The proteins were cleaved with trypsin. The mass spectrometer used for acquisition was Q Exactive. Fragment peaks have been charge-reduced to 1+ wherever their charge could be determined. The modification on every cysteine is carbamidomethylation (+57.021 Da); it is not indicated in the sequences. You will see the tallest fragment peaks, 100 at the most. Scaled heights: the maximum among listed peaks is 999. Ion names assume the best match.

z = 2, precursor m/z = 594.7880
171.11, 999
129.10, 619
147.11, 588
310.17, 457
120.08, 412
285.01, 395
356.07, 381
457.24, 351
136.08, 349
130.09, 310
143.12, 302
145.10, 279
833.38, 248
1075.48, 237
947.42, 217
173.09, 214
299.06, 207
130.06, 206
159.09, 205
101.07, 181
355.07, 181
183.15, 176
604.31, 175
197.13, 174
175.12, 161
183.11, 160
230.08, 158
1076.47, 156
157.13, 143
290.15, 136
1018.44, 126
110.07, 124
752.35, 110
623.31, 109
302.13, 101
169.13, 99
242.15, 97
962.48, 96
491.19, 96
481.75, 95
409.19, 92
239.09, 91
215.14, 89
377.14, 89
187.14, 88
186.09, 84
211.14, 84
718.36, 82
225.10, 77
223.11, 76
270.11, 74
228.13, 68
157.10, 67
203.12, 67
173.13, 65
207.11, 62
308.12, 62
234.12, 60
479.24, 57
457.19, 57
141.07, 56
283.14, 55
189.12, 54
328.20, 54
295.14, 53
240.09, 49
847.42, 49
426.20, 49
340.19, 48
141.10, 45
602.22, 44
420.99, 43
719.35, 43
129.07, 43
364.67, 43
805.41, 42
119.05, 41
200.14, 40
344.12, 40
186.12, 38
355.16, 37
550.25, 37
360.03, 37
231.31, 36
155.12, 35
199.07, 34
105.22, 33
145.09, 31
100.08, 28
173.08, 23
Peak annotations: 147.11 [y1], 310.17 [y2], 457.24 [y3], 604.31 [y4], 718.36 [y5], 833.38 [y6], 947.42 [y7], 1018.44 [y8], 1075.48 [y9], 171.11 [b2], 242.15 [b3], 129.10 [y1-18], 130.09 [y1-17], 143.12 [a2], 344.12 [int. NDN], 377.14 [int. DNF], 409.19 [int. NFF], 491.19 [int. NDNF], 120.08 [F immonium], 136.08 [Y immonium]
Rank 1: LGANDNFFYK
Estimated probability: 99%
PTMs: none | Chemical formula: C56H77N13O16 | Precursor error: +0.3 ppm | Explained intensity: 47% | Precursor neutral mass: 1187.561 Da